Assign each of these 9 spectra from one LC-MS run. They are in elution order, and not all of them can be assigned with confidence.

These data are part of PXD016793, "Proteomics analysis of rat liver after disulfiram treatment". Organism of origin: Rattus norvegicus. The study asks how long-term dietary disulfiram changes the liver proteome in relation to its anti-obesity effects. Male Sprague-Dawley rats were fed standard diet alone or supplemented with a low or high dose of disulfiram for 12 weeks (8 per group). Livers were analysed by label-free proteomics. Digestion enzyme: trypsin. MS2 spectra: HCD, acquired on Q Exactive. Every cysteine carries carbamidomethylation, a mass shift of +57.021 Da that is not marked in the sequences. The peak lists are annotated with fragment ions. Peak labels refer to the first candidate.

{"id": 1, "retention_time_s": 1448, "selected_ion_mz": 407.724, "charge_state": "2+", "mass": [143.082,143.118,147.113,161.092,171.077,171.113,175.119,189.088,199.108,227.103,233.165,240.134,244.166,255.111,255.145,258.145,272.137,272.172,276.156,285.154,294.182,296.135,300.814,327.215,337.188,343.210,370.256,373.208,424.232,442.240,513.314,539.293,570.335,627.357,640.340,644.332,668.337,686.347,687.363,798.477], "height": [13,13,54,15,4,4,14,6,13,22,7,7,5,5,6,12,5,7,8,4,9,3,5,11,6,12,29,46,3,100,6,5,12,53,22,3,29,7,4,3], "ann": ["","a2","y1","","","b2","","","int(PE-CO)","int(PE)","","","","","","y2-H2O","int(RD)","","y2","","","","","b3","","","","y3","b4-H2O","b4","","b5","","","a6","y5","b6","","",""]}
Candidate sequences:
* GLRDPEK (prob. 99%)
Intensity explained: 59%
Observed mass: 813.433 Da

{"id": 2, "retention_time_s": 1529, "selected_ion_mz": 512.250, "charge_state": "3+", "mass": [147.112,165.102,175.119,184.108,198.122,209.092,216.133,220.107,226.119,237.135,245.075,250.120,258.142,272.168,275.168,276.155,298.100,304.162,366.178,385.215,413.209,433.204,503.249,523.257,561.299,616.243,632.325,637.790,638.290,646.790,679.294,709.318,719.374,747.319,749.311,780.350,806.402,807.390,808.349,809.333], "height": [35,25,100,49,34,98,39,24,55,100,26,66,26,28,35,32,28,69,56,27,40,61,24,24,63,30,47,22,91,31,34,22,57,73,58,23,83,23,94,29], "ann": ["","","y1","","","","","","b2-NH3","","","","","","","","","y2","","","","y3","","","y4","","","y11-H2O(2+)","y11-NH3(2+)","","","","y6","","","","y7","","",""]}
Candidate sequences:
* NKEEDLSSAKEER (prob. 99%)
Intensity explained: 32%
Observed mass: 1533.728 Da

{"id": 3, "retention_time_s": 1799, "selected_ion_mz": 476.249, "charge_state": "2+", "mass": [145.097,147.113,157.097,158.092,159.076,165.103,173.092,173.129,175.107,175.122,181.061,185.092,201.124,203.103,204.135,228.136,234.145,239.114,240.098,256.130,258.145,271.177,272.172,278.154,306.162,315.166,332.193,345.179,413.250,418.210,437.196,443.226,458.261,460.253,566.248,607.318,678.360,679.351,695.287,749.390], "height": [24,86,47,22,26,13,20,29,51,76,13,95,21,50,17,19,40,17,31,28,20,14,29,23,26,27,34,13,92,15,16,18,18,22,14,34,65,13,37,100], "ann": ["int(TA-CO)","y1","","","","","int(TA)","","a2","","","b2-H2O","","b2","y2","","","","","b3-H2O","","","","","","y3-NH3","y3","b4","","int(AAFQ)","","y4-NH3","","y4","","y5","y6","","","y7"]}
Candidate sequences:
* TTAAFQQGK (prob. 99%)
Intensity explained: 52%
Observed mass: 950.483 Da

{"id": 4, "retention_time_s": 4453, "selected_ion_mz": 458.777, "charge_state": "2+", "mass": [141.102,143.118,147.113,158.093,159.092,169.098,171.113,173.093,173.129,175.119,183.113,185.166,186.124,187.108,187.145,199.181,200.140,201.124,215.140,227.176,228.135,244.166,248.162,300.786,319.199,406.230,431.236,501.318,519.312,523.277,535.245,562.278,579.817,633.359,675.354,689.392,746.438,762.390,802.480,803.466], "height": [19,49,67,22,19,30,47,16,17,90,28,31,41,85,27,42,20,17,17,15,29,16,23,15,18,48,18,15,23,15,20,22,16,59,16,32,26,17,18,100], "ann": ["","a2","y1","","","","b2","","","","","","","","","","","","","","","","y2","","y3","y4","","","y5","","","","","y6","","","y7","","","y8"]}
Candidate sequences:
* LGLNISATK (prob. 99%)
Intensity explained: 37%
Observed mass: 915.539 Da

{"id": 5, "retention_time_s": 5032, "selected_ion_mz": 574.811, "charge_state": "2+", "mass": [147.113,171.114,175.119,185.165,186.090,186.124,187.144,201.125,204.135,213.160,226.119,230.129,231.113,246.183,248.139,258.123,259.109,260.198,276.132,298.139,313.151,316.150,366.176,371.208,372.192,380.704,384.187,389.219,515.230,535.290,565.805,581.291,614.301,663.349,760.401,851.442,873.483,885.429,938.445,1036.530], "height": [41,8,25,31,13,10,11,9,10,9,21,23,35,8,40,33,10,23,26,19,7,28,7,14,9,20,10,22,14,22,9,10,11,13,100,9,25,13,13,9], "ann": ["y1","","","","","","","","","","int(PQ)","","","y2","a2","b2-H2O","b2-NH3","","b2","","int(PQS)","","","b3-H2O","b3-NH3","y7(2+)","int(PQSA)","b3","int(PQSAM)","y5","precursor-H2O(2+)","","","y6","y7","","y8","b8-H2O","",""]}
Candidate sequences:
* QFLPQSAMVK (prob. 99%)
Intensity explained: 59%
Observed mass: 1147.607 Da

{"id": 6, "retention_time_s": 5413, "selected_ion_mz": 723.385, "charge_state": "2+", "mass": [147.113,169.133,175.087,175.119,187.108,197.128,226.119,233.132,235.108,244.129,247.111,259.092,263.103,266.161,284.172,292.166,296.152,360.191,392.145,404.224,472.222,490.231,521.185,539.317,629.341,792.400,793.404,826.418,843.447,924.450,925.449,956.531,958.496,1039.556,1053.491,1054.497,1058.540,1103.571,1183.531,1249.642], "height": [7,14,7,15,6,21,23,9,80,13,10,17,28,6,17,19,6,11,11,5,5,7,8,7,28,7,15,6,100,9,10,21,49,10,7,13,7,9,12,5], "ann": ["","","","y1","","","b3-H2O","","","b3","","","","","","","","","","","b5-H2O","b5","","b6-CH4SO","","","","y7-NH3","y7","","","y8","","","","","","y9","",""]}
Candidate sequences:
* GSVVM[+15.9949]IPSYALHR (prob. 90%)
Intensity explained: 31%
Observed mass: 1444.755 Da
Probable second peptide in the scan: DFEEMYPTFHK (2+), giving 147.113 [y1]; 263.103 [b2]; 284.172 [y2]; 392.145 [b3]; 521.185 [b4]; 629.341 [y5]; 792.400 [y6]

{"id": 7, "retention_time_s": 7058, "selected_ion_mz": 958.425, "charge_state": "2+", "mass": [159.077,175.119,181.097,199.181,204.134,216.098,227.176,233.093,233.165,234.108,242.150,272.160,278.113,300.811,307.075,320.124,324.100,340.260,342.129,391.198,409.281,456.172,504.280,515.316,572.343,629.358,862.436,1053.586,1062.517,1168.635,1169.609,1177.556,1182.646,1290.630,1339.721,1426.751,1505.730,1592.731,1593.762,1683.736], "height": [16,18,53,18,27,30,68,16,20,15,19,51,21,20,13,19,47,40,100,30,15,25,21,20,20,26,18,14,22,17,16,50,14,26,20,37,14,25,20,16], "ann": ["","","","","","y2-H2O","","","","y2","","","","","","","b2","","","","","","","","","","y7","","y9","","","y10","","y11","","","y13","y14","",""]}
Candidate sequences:
* YCSSQIDAEMRDILQS (prob. 90%)
Intensity explained: 23%
Observed mass: 1914.835 Da

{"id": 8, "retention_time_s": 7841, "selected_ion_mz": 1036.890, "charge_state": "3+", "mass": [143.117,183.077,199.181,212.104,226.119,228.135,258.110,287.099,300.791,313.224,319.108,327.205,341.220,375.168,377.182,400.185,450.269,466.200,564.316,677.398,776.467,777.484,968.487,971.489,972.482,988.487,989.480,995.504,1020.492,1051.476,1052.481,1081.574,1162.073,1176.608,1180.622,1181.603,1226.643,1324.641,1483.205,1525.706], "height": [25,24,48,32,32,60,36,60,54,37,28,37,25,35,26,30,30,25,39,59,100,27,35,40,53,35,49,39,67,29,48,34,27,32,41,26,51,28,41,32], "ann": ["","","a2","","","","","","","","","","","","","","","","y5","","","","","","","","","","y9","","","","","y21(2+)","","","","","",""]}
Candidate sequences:
* LLGNM[+15.9949]IVIVLGHHLGKEFTPCAQAAFQK (prob. 60%)
Observed mass: 3107.648 Da

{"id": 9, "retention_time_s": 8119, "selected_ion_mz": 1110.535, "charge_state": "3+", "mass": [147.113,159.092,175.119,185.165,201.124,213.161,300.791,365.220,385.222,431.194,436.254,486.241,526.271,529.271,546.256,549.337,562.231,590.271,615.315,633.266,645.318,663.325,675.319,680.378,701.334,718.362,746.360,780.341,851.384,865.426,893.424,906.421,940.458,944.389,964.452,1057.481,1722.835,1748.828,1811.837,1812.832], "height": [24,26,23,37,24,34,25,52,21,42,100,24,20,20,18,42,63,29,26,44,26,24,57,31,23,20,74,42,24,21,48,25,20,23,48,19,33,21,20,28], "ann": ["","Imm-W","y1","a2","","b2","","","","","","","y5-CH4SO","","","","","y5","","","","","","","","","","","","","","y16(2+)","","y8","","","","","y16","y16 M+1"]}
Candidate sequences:
* VLSFDTLVDNISVDPVTGDLWVGCHPNGM[+15.9949]R (prob. 60%)
Observed mass: 3328.583 Da